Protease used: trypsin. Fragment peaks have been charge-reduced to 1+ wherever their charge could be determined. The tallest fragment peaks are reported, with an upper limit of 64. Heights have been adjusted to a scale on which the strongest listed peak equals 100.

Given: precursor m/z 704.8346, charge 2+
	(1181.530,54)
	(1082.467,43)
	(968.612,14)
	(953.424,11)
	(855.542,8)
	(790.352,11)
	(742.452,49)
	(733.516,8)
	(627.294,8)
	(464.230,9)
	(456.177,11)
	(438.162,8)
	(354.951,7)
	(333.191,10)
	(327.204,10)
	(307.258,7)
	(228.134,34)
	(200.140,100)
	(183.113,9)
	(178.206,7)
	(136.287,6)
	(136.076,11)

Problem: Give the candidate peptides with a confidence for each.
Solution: NLVEYYYMWK [99%]

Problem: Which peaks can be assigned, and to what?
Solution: 333.191 is y2+ +WK | 464.230 is y3+ +M | 627.294 is y4+ +Y | 790.352 is y5+ +Y | 953.424 is y6+ +Y | 1082.467 is y7+ +E | 1181.530 is y8+ +V | 228.134 is b2+ +NL | 327.204 is b3+ +V | 200.140 is a2+ | 438.162 is int. EYY-H2O | 456.177 is int. EYY | 136.076 is imm Y